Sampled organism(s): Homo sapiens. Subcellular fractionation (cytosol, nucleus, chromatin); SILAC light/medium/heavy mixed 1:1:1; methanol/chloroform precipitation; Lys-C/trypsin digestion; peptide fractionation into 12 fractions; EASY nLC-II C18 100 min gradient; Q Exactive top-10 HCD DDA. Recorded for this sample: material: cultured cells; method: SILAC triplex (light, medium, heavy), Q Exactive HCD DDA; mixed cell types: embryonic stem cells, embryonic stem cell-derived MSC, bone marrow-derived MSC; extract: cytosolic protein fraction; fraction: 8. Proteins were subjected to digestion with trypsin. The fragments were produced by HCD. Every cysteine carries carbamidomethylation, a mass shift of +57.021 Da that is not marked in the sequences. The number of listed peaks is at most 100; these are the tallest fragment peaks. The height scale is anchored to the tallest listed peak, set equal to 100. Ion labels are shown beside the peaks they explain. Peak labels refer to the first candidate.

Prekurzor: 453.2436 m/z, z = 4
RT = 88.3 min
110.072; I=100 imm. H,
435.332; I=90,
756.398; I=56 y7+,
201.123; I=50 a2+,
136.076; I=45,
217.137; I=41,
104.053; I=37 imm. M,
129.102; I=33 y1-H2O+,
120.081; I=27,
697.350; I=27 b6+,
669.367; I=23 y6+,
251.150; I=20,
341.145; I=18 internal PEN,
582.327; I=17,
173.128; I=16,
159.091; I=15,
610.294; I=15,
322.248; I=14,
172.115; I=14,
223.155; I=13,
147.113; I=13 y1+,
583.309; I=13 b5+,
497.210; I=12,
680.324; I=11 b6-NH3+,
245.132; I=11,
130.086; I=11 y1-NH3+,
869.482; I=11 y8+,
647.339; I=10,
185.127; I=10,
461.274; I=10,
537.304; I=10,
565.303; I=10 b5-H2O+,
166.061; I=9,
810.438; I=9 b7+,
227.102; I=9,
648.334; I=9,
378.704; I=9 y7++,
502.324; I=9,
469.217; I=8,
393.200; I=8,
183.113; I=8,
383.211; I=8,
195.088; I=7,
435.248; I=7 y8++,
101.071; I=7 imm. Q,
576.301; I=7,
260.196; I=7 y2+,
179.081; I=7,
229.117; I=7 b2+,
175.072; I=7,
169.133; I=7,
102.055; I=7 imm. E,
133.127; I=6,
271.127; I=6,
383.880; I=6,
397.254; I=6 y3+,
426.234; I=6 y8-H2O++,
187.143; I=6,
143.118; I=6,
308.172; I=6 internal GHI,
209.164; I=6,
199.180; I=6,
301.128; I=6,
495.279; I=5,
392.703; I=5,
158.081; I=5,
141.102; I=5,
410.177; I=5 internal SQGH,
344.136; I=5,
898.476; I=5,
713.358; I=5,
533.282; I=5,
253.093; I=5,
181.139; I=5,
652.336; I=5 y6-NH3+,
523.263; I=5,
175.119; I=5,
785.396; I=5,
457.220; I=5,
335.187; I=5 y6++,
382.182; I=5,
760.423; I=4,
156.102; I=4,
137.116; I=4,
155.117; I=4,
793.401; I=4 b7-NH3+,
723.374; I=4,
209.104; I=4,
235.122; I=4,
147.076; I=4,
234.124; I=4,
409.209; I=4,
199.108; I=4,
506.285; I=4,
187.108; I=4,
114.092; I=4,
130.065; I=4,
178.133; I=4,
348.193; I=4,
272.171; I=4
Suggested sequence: DLKPENIMLSSQGHIK
Probability correct: 99%
Modifications: none
Molecular formula: C78H132N22O25S
Theoretical neutral mass: 1808.9455 Da